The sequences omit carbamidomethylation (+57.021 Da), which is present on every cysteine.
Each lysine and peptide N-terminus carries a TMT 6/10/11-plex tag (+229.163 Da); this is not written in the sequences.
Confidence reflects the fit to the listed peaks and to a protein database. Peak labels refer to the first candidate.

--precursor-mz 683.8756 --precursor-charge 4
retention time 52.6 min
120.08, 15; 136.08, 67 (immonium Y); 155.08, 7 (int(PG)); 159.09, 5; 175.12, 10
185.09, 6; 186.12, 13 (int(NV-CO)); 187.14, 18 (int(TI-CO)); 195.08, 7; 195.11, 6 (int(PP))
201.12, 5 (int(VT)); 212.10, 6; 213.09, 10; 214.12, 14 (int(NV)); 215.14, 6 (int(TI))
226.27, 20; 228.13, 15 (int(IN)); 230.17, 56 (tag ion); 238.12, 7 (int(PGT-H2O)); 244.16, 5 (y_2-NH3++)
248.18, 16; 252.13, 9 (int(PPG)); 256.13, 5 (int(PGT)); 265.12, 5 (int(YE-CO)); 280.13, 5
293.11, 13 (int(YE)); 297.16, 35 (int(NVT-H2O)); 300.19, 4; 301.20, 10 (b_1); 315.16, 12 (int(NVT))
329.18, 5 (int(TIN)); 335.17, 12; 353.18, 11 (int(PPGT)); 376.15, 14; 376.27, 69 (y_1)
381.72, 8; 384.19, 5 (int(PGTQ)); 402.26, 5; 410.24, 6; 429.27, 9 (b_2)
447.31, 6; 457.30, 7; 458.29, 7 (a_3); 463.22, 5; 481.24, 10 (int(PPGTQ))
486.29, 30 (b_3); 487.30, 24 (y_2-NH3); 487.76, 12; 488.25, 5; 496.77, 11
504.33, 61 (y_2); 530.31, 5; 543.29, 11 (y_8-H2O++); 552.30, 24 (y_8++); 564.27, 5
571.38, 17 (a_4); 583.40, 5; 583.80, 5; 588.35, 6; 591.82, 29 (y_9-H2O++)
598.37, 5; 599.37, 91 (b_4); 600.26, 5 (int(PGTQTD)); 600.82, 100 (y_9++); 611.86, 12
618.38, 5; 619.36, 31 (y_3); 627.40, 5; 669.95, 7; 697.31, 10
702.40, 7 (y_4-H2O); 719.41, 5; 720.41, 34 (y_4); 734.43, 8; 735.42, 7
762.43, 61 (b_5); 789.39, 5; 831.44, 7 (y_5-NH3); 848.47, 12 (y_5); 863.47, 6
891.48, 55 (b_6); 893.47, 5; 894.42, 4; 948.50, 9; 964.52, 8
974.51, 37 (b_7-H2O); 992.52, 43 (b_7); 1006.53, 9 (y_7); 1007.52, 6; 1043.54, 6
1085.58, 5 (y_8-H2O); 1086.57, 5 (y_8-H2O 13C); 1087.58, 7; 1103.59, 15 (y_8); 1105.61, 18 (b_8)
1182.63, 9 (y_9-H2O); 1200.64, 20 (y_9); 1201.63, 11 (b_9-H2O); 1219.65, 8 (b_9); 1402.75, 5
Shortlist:
* AQGLYETINVTIPPGTQTDQK (confidence 0.99)
Modified residues: only the fixed ones | Chemical formula: C115[13C]8H200N28[15N]2O39 | Calculated mass: 2731.4798 Da | Mass error: -2.4 ppm | Share of listed intensity explained: 78% | Backbone bonds with an ion: 17 of 20 | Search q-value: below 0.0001 | Source protein: DnaJ homolog subfamily A member 3, mitochondrial (DNAJA3, Q96EY1) | Position in protein: 365-385 | Protein's organism: Homo sapiens | Neutral mass: 2731.473 Da

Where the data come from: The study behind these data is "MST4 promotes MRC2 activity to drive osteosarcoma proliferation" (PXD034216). Origin (species): Homo sapiens. Experimental condition: strain: SaOS-2; material: osteosarcoma cells; tmt mix: MST4 overexpression and empty vector control, three replicates each. Digestion enzyme: trypsin. Spectra were acquired by HCD fragmentation; the instrument was Orbitrap Fusion.